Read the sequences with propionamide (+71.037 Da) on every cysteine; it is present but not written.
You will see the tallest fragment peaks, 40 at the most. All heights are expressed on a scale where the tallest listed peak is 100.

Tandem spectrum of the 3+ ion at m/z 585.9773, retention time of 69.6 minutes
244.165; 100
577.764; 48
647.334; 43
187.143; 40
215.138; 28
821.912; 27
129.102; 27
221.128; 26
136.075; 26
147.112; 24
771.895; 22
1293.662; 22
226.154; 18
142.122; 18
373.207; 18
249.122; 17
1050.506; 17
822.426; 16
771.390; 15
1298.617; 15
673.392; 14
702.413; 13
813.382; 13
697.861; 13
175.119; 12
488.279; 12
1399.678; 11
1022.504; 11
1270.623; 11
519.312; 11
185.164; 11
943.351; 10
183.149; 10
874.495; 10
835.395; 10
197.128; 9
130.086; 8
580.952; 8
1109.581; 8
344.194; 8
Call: ITFTPSSGIASEVTVPK + a sodium ion in place of a proton (+21.982 Da) (site open), 40%; alternatively something else, 60%
Precursor neutral mass: 1754.910 Da
Interpreted peaks: 129.102 is y1-H2O; 130.086 is y1-NH3; 147.112 is y1; 187.143 is a2; 197.128 is b2-H2O; 215.138 is b2; 221.128 is internal TF-CO; 226.154 is y2-H2O; 244.165 is y2; 249.122 is internal TF; 344.194 is b3-H2O; 647.334 is b6; 697.861 is y14 2+; 771.390 is y15 2+; 771.895 is y15 2+ isotope; 821.912 is y16 2+; 1109.581 is y11; 1293.662 is y13

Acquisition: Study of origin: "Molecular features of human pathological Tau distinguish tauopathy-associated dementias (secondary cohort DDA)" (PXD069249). The sample analysed here came from Homo sapiens. Sample details: material: brain tissue, Brodmann area 39; extract: sarkosyl-insoluble fraction; clinical group: Pick's disease. For digestion, trypsin was used. MS2 spectra: HCD, acquired on Q Exactive HF.